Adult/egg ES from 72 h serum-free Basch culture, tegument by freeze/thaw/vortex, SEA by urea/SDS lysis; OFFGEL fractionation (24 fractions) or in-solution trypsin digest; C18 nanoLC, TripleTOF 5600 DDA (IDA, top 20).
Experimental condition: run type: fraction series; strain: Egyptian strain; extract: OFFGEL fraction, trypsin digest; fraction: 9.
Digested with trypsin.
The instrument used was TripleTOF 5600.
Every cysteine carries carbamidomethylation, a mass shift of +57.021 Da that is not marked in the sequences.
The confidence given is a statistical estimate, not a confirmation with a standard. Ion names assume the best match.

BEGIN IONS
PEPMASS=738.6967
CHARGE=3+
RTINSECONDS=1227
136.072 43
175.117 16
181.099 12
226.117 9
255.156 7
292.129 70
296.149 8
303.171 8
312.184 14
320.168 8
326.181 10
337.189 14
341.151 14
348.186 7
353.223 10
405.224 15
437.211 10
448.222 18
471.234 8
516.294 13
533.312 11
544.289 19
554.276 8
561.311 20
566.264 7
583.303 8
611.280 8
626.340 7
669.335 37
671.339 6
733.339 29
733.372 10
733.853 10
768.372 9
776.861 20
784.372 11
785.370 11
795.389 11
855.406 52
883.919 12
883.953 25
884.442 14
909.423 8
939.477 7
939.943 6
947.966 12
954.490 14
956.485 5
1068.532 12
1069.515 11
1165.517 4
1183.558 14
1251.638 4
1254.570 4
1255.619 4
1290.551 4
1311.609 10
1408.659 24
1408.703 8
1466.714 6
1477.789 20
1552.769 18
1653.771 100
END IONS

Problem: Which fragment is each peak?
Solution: 175.117 (y1) | 312.184 (y2) | 669.335 (y5) | 784.372 (y6) | 855.406 (y7) | 954.490 (y8) | 1068.532 (y9) | 1183.558 (y10) | 1254.570 (y11) | 1311.609 (y12) | 1408.659 (y13) | 733.339 (y14^2) | 1552.769 (y15) | 776.861 (y15^2) | 1653.771 (y16) | 883.919 (y17^2) | 947.966 (y18^2) | 320.168 (b3) | 448.222 (b4) | 561.311 (b5) | 1165.517 (y10-H2O) | 768.372 (y15-NH3^2) | 939.477 (y18-NH3^2) | 544.289 (b5-NH3) | 533.312 (a5) | 341.151 (int. PGAD) | 405.224 (int. YQI) | 554.276 (int. PGADNV) | 785.370 (y6 13C)

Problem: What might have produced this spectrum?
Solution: GVYQITSGPGADNVADGNWHR
Conf.: near certain, 99%
Alternatives: n/a